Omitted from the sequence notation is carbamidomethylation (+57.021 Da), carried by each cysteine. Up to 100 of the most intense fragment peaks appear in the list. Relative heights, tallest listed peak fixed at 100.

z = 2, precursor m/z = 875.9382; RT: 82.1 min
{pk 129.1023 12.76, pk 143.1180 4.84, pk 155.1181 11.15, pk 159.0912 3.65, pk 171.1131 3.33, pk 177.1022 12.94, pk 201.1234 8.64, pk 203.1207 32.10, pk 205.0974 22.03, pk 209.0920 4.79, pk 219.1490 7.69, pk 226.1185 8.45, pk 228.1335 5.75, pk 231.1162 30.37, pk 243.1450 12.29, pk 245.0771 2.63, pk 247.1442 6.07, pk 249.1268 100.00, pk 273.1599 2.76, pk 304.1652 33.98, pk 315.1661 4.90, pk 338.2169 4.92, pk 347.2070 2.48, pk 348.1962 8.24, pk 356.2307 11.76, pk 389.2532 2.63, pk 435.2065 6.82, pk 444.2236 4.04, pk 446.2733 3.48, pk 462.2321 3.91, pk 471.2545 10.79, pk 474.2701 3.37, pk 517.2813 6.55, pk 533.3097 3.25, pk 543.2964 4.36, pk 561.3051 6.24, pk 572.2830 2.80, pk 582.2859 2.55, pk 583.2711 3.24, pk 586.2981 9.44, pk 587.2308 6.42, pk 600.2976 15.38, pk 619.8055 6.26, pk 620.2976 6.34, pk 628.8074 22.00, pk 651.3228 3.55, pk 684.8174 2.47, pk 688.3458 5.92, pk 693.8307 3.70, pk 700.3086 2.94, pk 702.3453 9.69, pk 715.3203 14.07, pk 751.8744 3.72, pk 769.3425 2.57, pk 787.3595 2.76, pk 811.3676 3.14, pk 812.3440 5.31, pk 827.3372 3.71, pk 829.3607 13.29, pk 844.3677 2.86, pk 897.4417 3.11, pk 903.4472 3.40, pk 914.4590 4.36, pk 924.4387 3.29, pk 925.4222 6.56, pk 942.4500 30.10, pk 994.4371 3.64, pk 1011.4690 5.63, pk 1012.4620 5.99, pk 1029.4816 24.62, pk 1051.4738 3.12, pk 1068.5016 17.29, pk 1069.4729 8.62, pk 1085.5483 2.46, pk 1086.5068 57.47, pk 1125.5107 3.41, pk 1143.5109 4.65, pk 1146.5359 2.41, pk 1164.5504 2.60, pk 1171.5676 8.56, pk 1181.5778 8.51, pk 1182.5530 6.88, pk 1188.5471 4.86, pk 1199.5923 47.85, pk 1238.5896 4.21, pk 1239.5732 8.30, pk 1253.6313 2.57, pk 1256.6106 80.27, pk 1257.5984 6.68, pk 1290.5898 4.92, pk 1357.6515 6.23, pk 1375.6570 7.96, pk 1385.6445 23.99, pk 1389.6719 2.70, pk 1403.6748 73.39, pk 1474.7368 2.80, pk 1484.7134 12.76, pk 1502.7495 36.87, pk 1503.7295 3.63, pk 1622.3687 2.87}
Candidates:
1) NKLDEDNLSGIGFVMV	almost certain
Mods: none
Molecular formula: C76H123N19O26S
Theoretical neutral mass: 1749.8607 Da
Share of listed intensity explained: 76%
Source protein: Glycylpeptide N-tetradecanoyltransferase (SMACR_07452, A0A8S8ZCQ8)
Protein's organism: Sordaria macrospora
Observed mass: 1749.862 Da
Fragment matches: 249.1268 y2, 348.1962 y3, 243.1450 b2, 356.2307 b3, 471.2545 b4, 600.2976 b5, 715.3203 b6, 829.3607 b7, 942.4500 b8, 1029.4816 b9, 1086.5068 b10, 1199.5923 b11, 1256.6106 b12, 628.8074 b12^2, 1403.6748 b13, 702.3453 b13^2, 1502.7495 b14, 751.8744 b14^2, 231.1162 y2-H2O, 226.1185 b2-NH3, 338.2169 b3-H2O, 582.2859 b5-H2O, 583.2711 b5-NH3, 811.3676 b7-H2O, 812.3440 b7-NH3, 924.4387 b8-H2O, 925.4222 b8-NH3, 1011.4690 b9-H2O, 1012.4620 b9-NH3, 1068.5016 b10-H2O, 1069.4729 b10-NH3, 1181.5778 b11-H2O, 1182.5530 b11-NH3, 1238.5896 b12-H2O, 1239.5732 b12-NH3, 619.8055 b12-H2O^2, 620.2976 b12-NH3^2, 693.8307 b13-NH3^2, 914.4590 a8, 143.1180 int(GI-CO), 171.1131 int(GI), 177.1022 int(GF-CO), 201.1234 int(LS), 205.0974 int(GF), 219.1490 int(FV-CO), 228.1335 int(NL), 245.0771 int(DE), 247.1442 int(FV), 304.1652 int(GFV), 315.1661 int(NLS), 435.2065 int(GFVM)

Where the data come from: Species of origin: Sordaria macrospora. The sample: strain: R19027 (wild type); genotype: wild type; genome: PRJNA391581; material: mycelium; time: 7 days; medium: BMM liquid medium; method: trypsin digestion, pH 8. Enzyme used for proteolysis: trypsin.